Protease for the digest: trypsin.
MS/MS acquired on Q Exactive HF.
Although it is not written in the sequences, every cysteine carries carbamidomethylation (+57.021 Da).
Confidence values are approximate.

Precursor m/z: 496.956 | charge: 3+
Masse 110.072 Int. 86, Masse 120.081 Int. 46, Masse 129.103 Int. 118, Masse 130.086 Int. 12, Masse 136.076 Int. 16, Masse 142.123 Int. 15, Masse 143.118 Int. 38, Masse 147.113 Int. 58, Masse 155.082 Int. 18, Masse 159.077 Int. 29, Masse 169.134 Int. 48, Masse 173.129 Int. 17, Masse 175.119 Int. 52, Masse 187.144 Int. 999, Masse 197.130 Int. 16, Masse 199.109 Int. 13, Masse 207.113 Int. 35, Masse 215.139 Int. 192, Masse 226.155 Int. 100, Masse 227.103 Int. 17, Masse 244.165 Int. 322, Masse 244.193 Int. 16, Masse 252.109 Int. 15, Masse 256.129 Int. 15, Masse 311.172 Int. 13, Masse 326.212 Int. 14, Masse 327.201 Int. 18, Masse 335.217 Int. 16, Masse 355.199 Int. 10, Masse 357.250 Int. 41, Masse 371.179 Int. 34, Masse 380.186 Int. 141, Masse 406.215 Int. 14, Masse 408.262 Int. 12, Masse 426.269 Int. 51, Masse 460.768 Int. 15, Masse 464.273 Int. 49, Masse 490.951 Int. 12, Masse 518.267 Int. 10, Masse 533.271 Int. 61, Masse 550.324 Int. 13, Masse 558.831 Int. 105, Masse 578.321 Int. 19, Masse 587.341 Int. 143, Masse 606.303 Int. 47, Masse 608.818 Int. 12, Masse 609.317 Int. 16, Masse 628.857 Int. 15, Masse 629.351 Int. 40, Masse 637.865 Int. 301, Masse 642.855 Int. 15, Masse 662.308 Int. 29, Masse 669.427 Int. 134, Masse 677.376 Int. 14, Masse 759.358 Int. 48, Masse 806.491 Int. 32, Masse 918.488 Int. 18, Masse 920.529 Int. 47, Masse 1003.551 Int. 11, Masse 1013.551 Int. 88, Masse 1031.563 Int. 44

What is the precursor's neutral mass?
A neutral mass of 1487.846 Da follows from (m/z − 1.00728) × 3.

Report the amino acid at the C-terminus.
Lysine, written K.

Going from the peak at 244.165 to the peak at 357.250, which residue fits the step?
The observed gap, 113.085, agrees with the residue mass of leucine or isoleucine (L/I), 113.084.

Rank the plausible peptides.
- TLTGPVNHPSKLPK	99%

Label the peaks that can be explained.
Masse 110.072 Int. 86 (imm H), Masse 120.081 Int. 46 (unassigned), Masse 129.103 Int. 118 (y1-H2O), Masse 130.086 Int. 12 (y1-NH3), Masse 136.076 Int. 16 (unassigned), Masse 142.123 Int. 15 (unassigned), Masse 143.118 Int. 38 (unassigned), Masse 147.113 Int. 58 (y1), Masse 155.082 Int. 18 (int(GP)), Masse 159.077 Int. 29 (int(TG)), Masse 169.134 Int. 48 (unassigned), Masse 173.129 Int. 17 (unassigned), Masse 175.119 Int. 52 (unassigned), Masse 187.144 Int. 999 (a2), Masse 197.130 Int. 16 (b2-H2O), Masse 199.109 Int. 13 (unassigned), Masse 207.113 Int. 35 (unassigned), Masse 215.139 Int. 192 (b2), Masse 226.155 Int. 100 (y2-H2O), Masse 227.103 Int. 17 (unassigned), Masse 244.165 Int. 322 (y2), Masse 244.193 Int. 16 (unassigned), Masse 252.109 Int. 15 (int(NH)), Masse 256.129 Int. 15 (int(TGP)), Masse 311.172 Int. 13 (int(PVN)), Masse 326.212 Int. 14 (y6-H2O++), Masse 327.201 Int. 18 (unassigned), Masse 335.217 Int. 16 (y6++), Masse 355.199 Int. 10 (b4-H2O), Masse 357.250 Int. 41 (y3), Masse 371.179 Int. 34 (unassigned), Masse 380.186 Int. 141 (unassigned), Masse 406.215 Int. 14 (unassigned), Masse 408.262 Int. 12 (unassigned), Masse 426.269 Int. 51 (int(PSKL)), Masse 460.768 Int. 15 (y8++), Masse 464.273 Int. 49 (unassigned), Masse 490.951 Int. 12 (prec-H2O+++), Masse 518.267 Int. 10 (unassigned), Masse 533.271 Int. 61 (unassigned), Masse 550.324 Int. 13 (unassigned), Masse 558.831 Int. 105 (y10++), Masse 578.321 Int. 19 (unassigned), Masse 587.341 Int. 143 (y11++), Masse 606.303 Int. 47 (unassigned), Masse 608.818 Int. 12 (unassigned), Masse 609.317 Int. 16 (unassigned), Masse 628.857 Int. 15 (y12-H2O++), Masse 629.351 Int. 40 (y12-NH3++), Masse 637.865 Int. 301 (y12++), Masse 642.855 Int. 15 (unassigned), Masse 662.308 Int. 29 (unassigned), Masse 669.427 Int. 134 (y6), Masse 677.376 Int. 14 (unassigned), Masse 759.358 Int. 48 (unassigned), Masse 806.491 Int. 32 (y7), Masse 918.488 Int. 18 (unassigned), Masse 920.529 Int. 47 (y8), Masse 1003.551 Int. 11 (unassigned), Masse 1013.551 Int. 88 (unassigned), Masse 1031.563 Int. 44 (unassigned)

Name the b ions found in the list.
b2.

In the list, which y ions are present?
y1, y2, y3, y6, y7, y8, y10, y11 and y12.